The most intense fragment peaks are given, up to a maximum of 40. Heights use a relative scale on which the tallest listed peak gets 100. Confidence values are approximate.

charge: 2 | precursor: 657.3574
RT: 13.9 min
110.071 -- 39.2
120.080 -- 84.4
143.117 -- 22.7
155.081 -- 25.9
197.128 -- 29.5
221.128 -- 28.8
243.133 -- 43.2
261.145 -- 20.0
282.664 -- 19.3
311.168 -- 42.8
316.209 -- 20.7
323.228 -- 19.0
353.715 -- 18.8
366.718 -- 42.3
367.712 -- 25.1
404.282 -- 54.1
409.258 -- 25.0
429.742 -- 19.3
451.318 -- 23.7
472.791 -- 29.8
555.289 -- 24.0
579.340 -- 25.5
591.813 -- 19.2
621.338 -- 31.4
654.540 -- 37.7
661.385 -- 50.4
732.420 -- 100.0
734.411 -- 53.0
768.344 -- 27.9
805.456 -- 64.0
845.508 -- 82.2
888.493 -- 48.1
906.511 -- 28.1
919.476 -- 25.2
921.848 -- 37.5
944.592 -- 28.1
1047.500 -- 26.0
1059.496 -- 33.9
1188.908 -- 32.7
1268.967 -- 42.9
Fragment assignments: 261.145 = y2 +EI; 404.282 = b1 +(tmtpro)-V; 621.338 = b3 +C(cam)G; 734.411 = b4 +L; 805.456 = b5 +A; 906.511 = b6 +T; 243.133 = y2-H2O; 888.493 = b6-H2O; 120.080 = imm. F
Peptide candidates:
1. (tmtpro)-VC(cam)GLATFEI (confidence 0.99)
Mods: a TMTpro tag on the N-terminus and carbamidomethylation on C2 | Formula: C53[13C]7H97N11[15N]2O17S | Theoretical neutral mass: 1312.7022 Da | Explained intensity: 29% | Protein: Density-regulated protein (DENR, O43583) | Organism: Homo sapiens | Specificity: one end was not made by the enzyme | Order not shown by the fragments: C2-G3, E8-I9

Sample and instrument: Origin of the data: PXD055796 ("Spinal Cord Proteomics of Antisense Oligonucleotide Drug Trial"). This one is from Homo sapiens. Recorded for this sample: run type: fraction series; material: spinal cord tissue; extract: high-pH reversed-phase peptide fraction; fraction: 87. Protein cleavage by trypsin. Mass spectrometer Orbitrap Astral, fragmentation HCD.